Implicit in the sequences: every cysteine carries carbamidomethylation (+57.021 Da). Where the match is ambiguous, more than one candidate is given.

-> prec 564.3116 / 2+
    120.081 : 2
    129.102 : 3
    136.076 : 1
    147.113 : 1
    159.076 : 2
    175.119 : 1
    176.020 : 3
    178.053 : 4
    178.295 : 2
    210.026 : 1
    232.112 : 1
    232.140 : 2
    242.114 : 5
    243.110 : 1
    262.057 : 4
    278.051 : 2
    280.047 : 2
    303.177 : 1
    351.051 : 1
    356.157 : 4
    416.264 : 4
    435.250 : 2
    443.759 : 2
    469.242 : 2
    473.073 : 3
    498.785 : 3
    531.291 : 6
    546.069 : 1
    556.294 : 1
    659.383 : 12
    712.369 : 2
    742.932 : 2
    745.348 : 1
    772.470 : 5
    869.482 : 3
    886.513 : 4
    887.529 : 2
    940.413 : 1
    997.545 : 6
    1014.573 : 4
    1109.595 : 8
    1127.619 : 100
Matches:
  (+42.01)-AQNLKDLAGR (99%)
Mods: acetylation on the N-terminus; Chemical formula: C47H82N16O16; Theoretical neutral mass: 1126.6095 Da; Mass error: -0.7 ppm; Share of listed intensity explained: 77%; Backbone bonds with an ion: 9 of 9; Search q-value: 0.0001; Species: Mus musculus; Precursor neutral mass: 1126.609 Da
Peak annotations: 175.119 y1 +R; 232.140 y2 +G; 303.177 y3 +A; 416.264 y4 +L; 531.291 y5 +D; 659.383 y6 +K; 772.470 y7 +L; 886.513 y8 +N; 443.759 y8^2+; 1014.573 y9 +Q; 242.114 b2 +(+42.01)-AQ; 356.157 b3 +N; 469.242 b4 +L; 712.369 b6 +KD; 869.482 y8-NH3; 435.250 y8-NH3^2+; 997.545 y9-NH3; 498.785 y9-H2O^2+; 1127.619 precursor

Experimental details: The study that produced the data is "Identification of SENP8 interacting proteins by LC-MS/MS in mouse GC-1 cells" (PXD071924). This sample is of Mus musculus origin. Sample details: strain: GC-1 spermatogonial cell line; material: cell lysate; genotype: Flag-SENP8 overexpression; extract: anti-Flag immunoprecipitation, in-gel digest. The proteins had been digested by trypsin. Source instrument: Orbitrap Fusion Lumos. Multiply charged fragments may be listed at their singly charged m/z, since the data were charge-deconvoluted.